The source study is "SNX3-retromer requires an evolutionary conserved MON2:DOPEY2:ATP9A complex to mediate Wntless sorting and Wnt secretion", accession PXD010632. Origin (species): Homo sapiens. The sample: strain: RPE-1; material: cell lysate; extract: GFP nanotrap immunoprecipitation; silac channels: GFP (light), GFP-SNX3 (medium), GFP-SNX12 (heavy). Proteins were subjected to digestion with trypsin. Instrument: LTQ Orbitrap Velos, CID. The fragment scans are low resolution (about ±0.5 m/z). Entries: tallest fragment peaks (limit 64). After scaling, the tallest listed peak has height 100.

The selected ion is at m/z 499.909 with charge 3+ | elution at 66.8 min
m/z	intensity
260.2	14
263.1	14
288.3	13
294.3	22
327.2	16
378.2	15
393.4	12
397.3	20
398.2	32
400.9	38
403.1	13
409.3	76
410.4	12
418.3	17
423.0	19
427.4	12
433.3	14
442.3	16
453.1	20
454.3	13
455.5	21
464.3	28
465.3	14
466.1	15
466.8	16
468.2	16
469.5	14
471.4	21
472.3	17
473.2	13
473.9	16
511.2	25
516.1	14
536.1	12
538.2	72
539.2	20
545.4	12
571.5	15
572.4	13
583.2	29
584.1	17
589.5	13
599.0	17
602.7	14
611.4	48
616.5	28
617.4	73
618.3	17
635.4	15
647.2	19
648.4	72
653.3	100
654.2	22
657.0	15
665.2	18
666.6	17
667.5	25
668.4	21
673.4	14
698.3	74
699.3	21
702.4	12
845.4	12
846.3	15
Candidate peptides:
1) K(+4.03)YTGEDFDEDLR(+6.02) (prob. 0.99)
Chemical formula: C58[13C]6H90[2H]4N16O25
Share of listed intensity explained: 36%
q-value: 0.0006
Observed mass: 1496.705 Da
Order not shown by the fragments: K1-T3, G4-E5, L11-R12
Ion assignments: y2 294.3, b3 397.3, y6 2+ 400.9, y3 409.3, y3 13C 410.4, y4 538.2, y4 13C 539.2, b9 2+ 545.4, b5 583.2, b10 2+ 602.7, y5 653.3, y5 13C 654.2, b6 698.3, b6 13C 699.3, b7 845.4